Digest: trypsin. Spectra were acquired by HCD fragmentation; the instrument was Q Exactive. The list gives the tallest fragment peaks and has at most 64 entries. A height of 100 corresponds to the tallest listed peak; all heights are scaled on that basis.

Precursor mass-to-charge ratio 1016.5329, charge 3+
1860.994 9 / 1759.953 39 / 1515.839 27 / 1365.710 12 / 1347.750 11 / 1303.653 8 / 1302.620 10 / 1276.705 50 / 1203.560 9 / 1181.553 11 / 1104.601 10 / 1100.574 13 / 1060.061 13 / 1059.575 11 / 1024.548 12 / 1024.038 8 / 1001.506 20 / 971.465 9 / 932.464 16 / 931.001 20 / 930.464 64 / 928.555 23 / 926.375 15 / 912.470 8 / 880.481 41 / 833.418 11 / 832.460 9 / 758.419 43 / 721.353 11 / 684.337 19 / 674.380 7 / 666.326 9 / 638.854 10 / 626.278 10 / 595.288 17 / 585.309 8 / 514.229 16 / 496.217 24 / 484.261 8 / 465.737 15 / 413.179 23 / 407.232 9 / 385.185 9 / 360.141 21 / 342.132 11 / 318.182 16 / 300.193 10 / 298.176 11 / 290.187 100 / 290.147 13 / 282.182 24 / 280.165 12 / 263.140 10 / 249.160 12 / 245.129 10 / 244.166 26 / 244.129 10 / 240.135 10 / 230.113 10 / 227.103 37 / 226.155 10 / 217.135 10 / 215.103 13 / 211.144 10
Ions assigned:
ion	m/z
y8	928.555
y11	1276.705
y11(2+)	638.854
y12	1347.750
y12(2+)	674.380
y14	1515.839
y14(2+)	758.419
y16	1759.953
y16(2+)	880.481
y17	1860.994
y17(2+)	931.001
y18(2+)	1024.038
y19(2+)	1059.575
y24(2+)	1365.710
b2	318.182
b7	930.464
b8	1001.506
y20-NH3(2+)	1100.574
b7-H2O	912.470
a2	290.187
internal LP	211.144
internal PF-CO	217.135
internal PE	227.103
internal PAA	240.135
internal PF	245.129
internal WTP	385.185
internal PEWT	514.229
internal PEWTVA	684.337
y18(2+) 13C	1024.548
Likeliest peptide: [Carbamidomethyl]-FLPEWTVAWTPFPAAPNHPLETLLSR
Est. probability: 35%
Precursor neutral mass: 3046.577 Da